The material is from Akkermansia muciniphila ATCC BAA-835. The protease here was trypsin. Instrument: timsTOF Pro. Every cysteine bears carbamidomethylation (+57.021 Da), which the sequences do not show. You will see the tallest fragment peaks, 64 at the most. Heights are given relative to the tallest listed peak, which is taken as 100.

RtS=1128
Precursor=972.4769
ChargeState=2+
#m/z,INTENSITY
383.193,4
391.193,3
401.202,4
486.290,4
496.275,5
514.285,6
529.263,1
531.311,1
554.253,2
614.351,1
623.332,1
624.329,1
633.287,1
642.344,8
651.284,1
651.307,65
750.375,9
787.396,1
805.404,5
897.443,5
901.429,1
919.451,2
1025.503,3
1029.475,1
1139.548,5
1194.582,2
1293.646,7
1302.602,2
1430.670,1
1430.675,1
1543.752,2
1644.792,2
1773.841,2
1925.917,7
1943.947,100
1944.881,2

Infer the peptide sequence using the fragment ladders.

Precursor m/z 972.4769 at 2+ works out to 1942.939 Da neutral mass.

Reading the y ions from the C-terminus, with water plus a proton (19.018) as the start:
y ion 391.193: +372.175 = a gap consistent with W + W
y ion 554.253: +163.060 = Y
y ion 651.307: +97.054 = P
y ion 750.375: +99.068 = V
y ion 897.443: +147.068 = F
y ion 1025.503: +128.060 = Q
y ion 1139.548: +114.045 = N
y ion 1302.602: +163.054 = Y
y ion 1430.670: +128.068 = Q
y ion 1543.752: +113.082 = L/I
y ion 1644.792: +101.040 = T
y ion 1773.841: +129.049 = E
Last y ion to MH+: 170.11 = a mass that would fit A + V, or G + L/I

Start at 1.007 (a proton) and follow the b series from the N-terminus:
b ion 401.202: +400.195 = residues left unassigned
b ion 514.285: +113.083 = L/I
b ion 642.344: +128.059 = Q
b ion 805.404: +163.060 = Y
b ion 919.451: +114.047 = N
b ion 1194.582: +275.131 = a mass that would fit F + Q, or K + M(+15.99)
b ion 1293.646: +99.064 = V

From these steps alone: {170.11}ETLQYNQFVPY{372.175}. Each L may be isoleucine.

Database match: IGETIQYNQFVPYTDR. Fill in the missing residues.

- IG: calculated 170.106, observed 170.11
- TDR: calculated 372.176, observed 372.175
The peptide's calculated mass is 1942.942 Da.

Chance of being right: 0.99
Peak labels: 383.193 b_4-H2O; 391.193 y_3; 401.202 b_4; 486.290 a_5; 496.275 b_5-H2O; 514.285 b_5; 554.253 y_4; 614.351 a_6; 624.329 b_6-H2O; 642.344 b_6; 651.307 y_5; 750.375 y_6; 787.396 b_7-H2O; 805.404 b_7; 897.443 y_7; 901.429 b_8-H2O; 919.451 b_8; 1025.503 y_8; 1139.548 y_9; 1194.582 b_10; 1293.646 b_11; 1302.602 y_10; 1430.670 y_11; 1543.752 y_12; 1644.792 y_13; 1773.841 y_14; 1943.947 precursor